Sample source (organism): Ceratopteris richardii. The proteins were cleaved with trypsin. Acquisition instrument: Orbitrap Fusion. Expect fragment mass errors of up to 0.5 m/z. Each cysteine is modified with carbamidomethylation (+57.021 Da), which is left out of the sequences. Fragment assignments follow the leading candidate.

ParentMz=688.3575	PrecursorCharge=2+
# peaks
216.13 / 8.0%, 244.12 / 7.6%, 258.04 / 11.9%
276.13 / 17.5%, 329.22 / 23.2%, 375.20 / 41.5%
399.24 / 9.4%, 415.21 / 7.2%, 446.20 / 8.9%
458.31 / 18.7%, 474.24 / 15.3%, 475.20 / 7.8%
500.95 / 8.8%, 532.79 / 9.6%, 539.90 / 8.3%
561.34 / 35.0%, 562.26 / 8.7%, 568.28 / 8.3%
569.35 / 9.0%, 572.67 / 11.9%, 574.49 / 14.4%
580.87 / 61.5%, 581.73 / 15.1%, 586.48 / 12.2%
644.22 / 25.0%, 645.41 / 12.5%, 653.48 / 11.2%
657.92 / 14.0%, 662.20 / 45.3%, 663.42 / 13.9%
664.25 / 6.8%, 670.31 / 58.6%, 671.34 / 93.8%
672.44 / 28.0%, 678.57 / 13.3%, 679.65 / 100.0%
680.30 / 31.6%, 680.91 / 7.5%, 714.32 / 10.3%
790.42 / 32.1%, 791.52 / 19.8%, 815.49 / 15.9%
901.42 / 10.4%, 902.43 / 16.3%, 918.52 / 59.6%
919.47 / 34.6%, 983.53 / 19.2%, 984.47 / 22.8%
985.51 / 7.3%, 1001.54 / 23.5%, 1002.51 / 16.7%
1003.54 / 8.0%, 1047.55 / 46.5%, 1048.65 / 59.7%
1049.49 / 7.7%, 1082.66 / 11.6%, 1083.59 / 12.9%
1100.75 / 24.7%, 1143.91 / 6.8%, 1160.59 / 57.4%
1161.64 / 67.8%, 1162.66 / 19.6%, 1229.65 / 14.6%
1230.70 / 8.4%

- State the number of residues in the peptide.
  The peptide has 12 residues.

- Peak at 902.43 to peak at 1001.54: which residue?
  Taking the difference yields 99.11, in agreement with valine (V), residue mass 99.07.

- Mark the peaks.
  679.65 (precursor-H2O++), 580.87 (y10++), 918.52 (y8+), 1160.59 (y10+), 1047.55 (y9+), 662.20 (y6+), 375.20 (y3+), 561.34 (y5+), 919.47 (y8+ isotope), 790.42 (y7+), 680.30 (precursor-NH3++), 1001.54 (b9+), 329.22 (b3+), 984.47 (b9-NH3+), 791.52 (y7+ isotope), 983.53 (b9-H2O+), 458.31 (b4+), 276.13 (y2+), 1002.51 (b9+ isotope), 902.43 (b8+), 815.49 (b7+), 474.24 (y4+), 1229.65 (b11+), 1083.59 (b10-NH3+), 1082.66 (b10-H2O+), 714.32 (b6+), 569.35 (b5-NH3+), 562.26 (y5+ isotope), 1230.70 (b11+ isotope), 568.28 (b5-H2O+), 216.13 (b2+), 985.51 (b9-NH3+ isotope)

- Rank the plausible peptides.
  SQLEQQTSVVEK [99%]

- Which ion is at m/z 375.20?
  Ion y3+ is the peak at m/z 375.20: the last 3 residues (VEK), charge 1+.

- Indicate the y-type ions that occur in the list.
  y2, y3, y4, y5, y6, y7, y8, y9 and y10.

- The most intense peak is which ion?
  The annotation at m/z 679.65 is precursor-H2O++, which stands for the whole peptide after loss of water.